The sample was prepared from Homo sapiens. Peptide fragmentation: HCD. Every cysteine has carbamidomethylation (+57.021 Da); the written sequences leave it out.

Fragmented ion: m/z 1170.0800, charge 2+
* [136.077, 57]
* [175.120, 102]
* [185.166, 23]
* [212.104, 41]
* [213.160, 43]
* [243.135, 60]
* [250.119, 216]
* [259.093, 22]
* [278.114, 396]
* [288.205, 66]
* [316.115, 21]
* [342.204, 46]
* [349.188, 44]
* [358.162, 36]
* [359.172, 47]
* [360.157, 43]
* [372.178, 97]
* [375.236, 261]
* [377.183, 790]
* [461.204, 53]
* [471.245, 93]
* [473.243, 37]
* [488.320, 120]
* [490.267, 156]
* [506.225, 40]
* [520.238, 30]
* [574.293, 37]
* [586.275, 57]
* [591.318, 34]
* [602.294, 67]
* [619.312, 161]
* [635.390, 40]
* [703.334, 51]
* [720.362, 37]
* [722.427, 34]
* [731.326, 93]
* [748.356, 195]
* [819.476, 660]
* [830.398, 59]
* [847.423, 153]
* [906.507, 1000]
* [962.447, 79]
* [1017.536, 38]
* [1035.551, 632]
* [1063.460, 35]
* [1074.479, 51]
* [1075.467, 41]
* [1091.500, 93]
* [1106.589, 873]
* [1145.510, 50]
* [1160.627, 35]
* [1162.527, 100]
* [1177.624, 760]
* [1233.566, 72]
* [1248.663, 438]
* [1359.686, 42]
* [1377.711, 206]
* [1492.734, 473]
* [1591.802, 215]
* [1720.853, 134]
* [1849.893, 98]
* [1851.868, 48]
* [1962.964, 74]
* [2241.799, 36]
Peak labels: 136.077: imm(Y), 175.120: y1+, 185.166: internal VL-CO, 213.160: internal VL, 243.135: internal LE, 250.119: a2+, 259.093: internal EE, 278.114: b2+, 288.205: y2+, 316.115: internal DEA, 342.204: internal VLE, 349.188: a3+, 358.162: internal EEV, 359.172: b3-H2O+, 360.157: b3-NH3+, 372.178: internal LEE, 375.236: y3+, 377.183: b3+, 471.245: internal VLEE, 473.243: b4-NH3+, 488.320: y4+, 490.267: b4+, 591.318: a5+, 619.312: b5+, 635.390: y5+, 720.362: a6+, 722.427: y6+, 731.326: b6-NH3+, 748.356: b6+, 819.476: y7+, 830.398: b7-NH3+, 847.423: b7+, 906.507: y8+, 962.447: b8+, 1017.536: y9-H2O+, 1035.551: y9+, 1074.479: b9-NH3+, 1091.500: b9+, 1106.589: y10+, 1145.510: b10-NH3+, 1162.527: b10+, 1177.624: y11+, 1233.566: b11+, 1248.663: y12+, 1359.686: y13-H2O+, 1377.711: y13+, 1492.734: y14+, 1591.802: y15+, 1720.853: y16+, 1849.893: y17+, 1962.964: y18+
ID: NYVLEEVDEAAAESPSFLSLR
Confidence: almost certain, 99%
Elemental formula: C103H159N25O37
Error: +5.4 ppm
Intensity explained: 94%
Cleavages seen: 19 of 20
Protein match: Cytoplasmic protein NCK2 (NCK2, O43639)
Residues the ladder does not order: N1-Y2